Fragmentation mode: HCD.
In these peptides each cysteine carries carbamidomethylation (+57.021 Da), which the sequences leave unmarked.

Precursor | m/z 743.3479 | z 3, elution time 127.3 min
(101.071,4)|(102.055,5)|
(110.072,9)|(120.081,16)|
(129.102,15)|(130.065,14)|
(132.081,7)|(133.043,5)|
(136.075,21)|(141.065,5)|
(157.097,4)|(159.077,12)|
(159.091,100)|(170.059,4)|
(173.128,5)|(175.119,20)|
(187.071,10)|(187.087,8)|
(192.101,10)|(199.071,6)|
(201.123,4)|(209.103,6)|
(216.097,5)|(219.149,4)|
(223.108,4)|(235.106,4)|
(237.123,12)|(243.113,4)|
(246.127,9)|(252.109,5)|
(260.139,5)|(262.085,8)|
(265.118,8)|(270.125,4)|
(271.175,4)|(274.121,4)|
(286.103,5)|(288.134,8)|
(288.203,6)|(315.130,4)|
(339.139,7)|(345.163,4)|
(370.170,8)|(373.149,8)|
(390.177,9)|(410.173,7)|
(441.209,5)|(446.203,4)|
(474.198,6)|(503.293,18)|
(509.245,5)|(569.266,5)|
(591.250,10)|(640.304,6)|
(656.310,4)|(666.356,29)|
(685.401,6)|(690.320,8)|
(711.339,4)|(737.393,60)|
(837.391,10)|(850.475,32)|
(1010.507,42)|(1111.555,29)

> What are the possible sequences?
TCVGNGRGEWTCIAYSQLR (0.99)

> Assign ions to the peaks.
101.071 (imm. Q) | 102.055 (imm. E) | 129.102 (internal VG-CO) | 133.043 (imm. C(cam)) | 136.075 (imm. Y) | 157.097 (internal VG) | 159.077 (internal GE-CO) | 159.091 (imm. W) | 175.119 (y1) | 187.071 (internal GE) | 216.097 (internal SQ) | 235.106 (internal AY) | 246.127 (internal CI-CO) | 260.139 (internal WT-CO) | 262.085 (b2) | 270.125 (internal WT-H2O) | 271.175 (y2-NH3) | 274.121 (internal CI) | 288.134 (internal WT) | 288.203 (y2) | 373.149 (internal GEW) | 446.203 (internal TCIA) | 474.198 (internal GEWT) | 503.293 (y4) | 666.356 (y5) | 737.393 (y6) | 850.475 (y7) | 1010.507 (y8) | 1111.555 (y9)

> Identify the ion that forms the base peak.
Identity of m/z 159.091: imm. W - the immonium ion of tryptophan.

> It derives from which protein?
Fibronectin (FN1, P02751), residues 497 to 515.

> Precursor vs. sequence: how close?
The calculated value is m/z 743.3494, and the resulting error is -2.0 ppm.

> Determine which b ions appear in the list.
b2.